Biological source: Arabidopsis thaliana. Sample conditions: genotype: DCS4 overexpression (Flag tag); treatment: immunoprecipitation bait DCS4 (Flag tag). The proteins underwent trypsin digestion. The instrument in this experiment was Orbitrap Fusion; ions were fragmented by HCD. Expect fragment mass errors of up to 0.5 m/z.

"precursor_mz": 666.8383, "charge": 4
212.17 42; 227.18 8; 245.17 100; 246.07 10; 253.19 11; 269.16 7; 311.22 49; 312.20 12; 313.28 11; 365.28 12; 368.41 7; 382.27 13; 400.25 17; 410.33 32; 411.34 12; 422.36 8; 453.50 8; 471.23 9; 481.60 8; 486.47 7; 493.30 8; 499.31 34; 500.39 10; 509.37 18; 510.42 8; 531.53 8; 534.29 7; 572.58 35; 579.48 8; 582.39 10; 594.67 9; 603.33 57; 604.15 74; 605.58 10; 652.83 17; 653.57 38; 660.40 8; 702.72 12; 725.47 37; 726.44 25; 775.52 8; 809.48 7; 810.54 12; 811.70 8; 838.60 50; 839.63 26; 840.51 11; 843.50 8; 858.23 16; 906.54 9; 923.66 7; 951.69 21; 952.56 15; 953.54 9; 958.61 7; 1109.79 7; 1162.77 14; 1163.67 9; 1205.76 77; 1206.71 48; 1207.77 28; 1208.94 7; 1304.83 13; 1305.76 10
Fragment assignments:
m/z 253.19: b2
m/z 382.27: b3-18
m/z 400.25: b3
m/z 499.31: b4
m/z 500.39: b4 iso1
m/z 531.53: y4
m/z 652.83: y11(2+)
m/z 660.40: y5
m/z 702.72: y12(2+)
m/z 725.47: b6
m/z 775.52: y6
m/z 810.54: a7
m/z 838.60: b7
m/z 839.63: b7 iso1
m/z 843.50: y22(3+)
m/z 906.54: y7
m/z 923.66: a8
m/z 951.69: b8
m/z 952.56: b8 iso1
m/z 1162.77: b10
m/z 1163.67: b10 iso1
m/z 1205.76: y10
m/z 1206.71: y10 iso1
m/z 1304.83: y11
m/z 1305.76: y11 iso1
Possible sequences:
  HDFVPELIPNVVVPSDMDELKDR [0.99]
Chemical formula: C118H186N30O38S
Matched intensity: 40%
Observed mass: 2663.324 Da
Order not shown by the fragments: P5-E6, P9-N10, P14-D16, L20-R23